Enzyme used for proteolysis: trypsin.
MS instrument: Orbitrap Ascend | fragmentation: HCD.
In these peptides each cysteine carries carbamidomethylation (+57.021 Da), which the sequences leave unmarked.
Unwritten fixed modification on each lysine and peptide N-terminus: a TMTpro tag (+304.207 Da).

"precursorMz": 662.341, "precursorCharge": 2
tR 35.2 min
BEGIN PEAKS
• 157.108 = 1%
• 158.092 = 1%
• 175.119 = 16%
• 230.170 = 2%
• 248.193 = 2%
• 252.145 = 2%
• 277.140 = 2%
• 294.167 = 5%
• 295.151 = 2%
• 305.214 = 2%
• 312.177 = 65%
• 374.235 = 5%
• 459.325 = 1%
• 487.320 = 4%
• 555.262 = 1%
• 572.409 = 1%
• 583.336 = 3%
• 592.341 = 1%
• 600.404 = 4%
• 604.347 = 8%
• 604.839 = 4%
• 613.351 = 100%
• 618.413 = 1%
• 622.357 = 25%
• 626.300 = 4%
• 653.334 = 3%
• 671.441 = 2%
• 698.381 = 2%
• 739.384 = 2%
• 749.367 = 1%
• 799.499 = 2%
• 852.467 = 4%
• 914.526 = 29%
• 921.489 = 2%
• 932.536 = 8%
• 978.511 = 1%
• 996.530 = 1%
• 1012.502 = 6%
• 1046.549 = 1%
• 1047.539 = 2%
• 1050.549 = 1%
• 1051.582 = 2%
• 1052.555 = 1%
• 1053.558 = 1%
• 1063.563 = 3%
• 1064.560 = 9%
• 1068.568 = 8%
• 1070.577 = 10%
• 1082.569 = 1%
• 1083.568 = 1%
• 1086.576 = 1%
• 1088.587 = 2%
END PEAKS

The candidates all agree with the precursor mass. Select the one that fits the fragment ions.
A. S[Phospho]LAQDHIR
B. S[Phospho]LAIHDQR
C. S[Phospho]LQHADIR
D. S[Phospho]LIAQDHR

D fits best.

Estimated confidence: 99%
Identified fragments: y1-H2O = 157.108, y1-NH3 = 158.092, y1 = 175.119, y2-H2O = 294.167, y2-NH3 = 295.151, intact tag = 305.214, y2 = 312.177, b2-H3PO4 = 487.320, y4 = 555.262, b3-H3PO4 = 600.404, p-H3PO4^2 = 613.351, y5 = 626.300, p-H2O^2 = 653.334, b4-H3PO4 = 671.441, b3 = 698.381, y6 = 739.384, b5-H3PO4 = 799.499, y7 = 852.467, b6-H3PO4 = 914.526, b6 = 1012.502, b7-H3PO4 = 1051.582